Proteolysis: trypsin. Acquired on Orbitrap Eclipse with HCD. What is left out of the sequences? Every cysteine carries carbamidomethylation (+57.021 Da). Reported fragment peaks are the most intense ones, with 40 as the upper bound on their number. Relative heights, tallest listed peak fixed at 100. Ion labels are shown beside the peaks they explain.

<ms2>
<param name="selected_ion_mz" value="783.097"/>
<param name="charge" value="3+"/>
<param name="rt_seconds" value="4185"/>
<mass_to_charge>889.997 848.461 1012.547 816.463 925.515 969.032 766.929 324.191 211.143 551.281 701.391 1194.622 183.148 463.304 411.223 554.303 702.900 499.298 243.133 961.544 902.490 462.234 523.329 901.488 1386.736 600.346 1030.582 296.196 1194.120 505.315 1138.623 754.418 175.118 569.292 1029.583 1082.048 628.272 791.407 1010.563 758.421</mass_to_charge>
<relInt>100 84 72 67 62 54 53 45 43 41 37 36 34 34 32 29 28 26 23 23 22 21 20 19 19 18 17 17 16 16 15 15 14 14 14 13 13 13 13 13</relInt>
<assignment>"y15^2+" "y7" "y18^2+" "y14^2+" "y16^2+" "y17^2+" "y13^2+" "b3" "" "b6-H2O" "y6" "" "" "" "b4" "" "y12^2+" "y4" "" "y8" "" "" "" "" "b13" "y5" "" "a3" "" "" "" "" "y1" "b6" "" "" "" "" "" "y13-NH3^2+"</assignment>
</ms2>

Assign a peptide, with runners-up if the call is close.
* [Gln->pyro-Glu]-QLVSSAFVQTSRVIFTTPNLR	99%

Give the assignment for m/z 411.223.
The m/z 411.223 peak is b4, meaning the first 4 residues (QLVS), charge 1+.

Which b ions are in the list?
b3, b4, b6 and b13.

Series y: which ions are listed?
y1, y4, y5, y6, y7, y8, y12, y13, y14, y15, y16, y17 and y18.